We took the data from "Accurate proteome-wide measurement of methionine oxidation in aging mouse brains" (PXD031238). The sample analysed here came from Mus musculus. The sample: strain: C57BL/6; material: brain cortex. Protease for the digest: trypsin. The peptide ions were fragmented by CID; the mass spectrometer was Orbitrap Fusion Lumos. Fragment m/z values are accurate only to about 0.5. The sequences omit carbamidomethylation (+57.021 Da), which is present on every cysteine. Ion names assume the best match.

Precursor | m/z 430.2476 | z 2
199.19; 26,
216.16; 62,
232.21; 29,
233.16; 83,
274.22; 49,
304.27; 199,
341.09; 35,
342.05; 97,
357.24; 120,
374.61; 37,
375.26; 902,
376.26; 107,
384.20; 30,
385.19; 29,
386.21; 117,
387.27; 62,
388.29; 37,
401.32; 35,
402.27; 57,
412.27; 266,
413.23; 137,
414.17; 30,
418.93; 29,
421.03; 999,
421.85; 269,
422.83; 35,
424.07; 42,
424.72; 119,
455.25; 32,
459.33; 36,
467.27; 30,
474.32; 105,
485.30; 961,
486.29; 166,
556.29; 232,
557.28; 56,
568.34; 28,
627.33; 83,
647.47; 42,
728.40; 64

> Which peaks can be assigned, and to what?
216.16,y2-NH3+
233.16,y2+
304.27,y3+
357.24,y4-H2O+
375.26,y4+
376.26,y4+ 13C
386.21,b4+
421.03,parent-H2O++
467.27,b5-H2O+
474.32,y5+
485.30,b5+
486.29,b5+ 13C
556.29,b6+
557.28,b6+ 13C
627.33,b7+
728.40,b8+

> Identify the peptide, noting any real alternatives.
SANLVAATL - secure, 99%

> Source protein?
Hexokinase-1 (Hk1, P17710), residues 438 to 446.